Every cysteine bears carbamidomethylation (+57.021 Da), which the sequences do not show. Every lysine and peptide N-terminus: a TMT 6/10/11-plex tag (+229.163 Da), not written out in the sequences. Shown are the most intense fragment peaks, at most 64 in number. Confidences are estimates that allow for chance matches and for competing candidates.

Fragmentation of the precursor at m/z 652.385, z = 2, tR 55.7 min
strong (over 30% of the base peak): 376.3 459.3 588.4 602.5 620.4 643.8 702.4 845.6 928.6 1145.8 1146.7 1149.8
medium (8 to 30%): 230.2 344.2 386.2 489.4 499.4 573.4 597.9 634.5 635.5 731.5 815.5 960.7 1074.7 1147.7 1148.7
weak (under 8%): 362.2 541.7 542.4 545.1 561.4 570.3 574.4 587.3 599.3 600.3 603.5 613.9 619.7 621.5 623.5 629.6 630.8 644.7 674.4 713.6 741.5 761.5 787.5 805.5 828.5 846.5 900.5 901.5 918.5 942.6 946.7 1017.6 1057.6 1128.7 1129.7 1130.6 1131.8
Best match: NDNELLK, confident, 99%
Mods: only the fixed ones
Calculated monoisotopic mass: 1302.7549 Da
Bond coverage: 6 of 6
Organism: Homo sapiens
Matched peaks: y(1) at 376.3; y(2) at 489.4; y(3) at 602.5; y(4) at 731.5; y(5) at 845.6; y(6) at 960.7; b(1) at 344.2; b(2) at 459.3; b(3) at 573.4; b(4) at 702.4; b(5) at 815.5; b(6) at 928.6; y(4)-H2O at 713.6; y(5)-NH3 at 828.5; y(6)-H2O at 942.6; a(4) at 674.4; a(5) at 787.5; a(6) at 900.5; p-H2O++ at 643.8; b(3) M+1 at 574.4; y(3) M+1 at 603.5; y(5) M+1 at 846.5

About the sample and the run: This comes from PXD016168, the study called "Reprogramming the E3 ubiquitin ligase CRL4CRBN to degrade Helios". Organism of origin: Homo sapiens. Conditions of this sample: run type: fraction series; strain: Jurkat; material: cells; health: T-cell acute lymphoblastic leukemia cell line; time: 4 hours; tmt channels: vehicle (DMSO) x3, ALV1 1 µM, ALV2 1 µM; fraction: 13. The digesting enzyme was trypsin. Fragmentation by CID; spectra measured on Orbitrap Fusion Lumos. Low-resolution MS/MS; allow 0.5 m/z on fragment masses.